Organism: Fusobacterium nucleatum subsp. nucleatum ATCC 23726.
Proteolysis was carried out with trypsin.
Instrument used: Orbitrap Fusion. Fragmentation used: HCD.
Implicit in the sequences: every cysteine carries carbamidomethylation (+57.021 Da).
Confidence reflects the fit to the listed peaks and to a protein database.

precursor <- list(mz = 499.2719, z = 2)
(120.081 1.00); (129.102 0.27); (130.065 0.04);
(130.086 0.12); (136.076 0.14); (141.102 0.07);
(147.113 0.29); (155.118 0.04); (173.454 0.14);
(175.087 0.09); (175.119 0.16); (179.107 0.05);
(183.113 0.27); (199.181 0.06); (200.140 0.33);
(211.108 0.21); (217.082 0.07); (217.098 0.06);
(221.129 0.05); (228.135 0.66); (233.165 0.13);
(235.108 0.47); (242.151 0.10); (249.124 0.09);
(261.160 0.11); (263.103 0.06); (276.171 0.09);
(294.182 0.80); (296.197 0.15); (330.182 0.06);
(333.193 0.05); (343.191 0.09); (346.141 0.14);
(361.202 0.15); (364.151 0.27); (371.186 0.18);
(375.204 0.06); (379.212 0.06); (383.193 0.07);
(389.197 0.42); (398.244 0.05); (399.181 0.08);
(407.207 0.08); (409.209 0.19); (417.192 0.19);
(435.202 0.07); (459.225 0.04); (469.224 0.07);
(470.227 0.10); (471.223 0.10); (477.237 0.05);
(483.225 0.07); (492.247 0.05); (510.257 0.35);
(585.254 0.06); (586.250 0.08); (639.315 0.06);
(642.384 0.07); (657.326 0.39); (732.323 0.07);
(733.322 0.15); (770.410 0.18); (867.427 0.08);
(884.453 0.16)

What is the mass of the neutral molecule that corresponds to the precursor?
996.529 Da [(m/z − 1.00728) × 2].

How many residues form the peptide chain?
A total of 8 residues.

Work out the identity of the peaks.
120.081 Imm-F, 129.102 y1-H2O, 130.086 y1-NH3, 147.113 y1, 200.140 a2, 211.108 b2-NH3, 217.082 TD internal, 221.129 FT-CO internal, 228.135 b2, 233.165 IF-CO internal, 235.108 DF-CO internal, 249.124 FT internal, 261.160 IF internal, 263.103 DF internal, 276.171 y2-H2O, 294.182 y2, 346.141 FTD-H2O internal, 364.151 FTD internal, 375.204 NIF internal, 409.209 y3, 477.237 IFTD internal, 492.247 y4-H2O, 510.257 y4, 639.315 y5-H2O, 657.326 y5, 770.410 y6, 867.427 y7-NH3, 884.453 y7

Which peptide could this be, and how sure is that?
INIFTDFK (confidence 99%)

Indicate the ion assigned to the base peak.
The signal at m/z 120.081 is annotated Imm-F: the immonium ion of phenylalanine.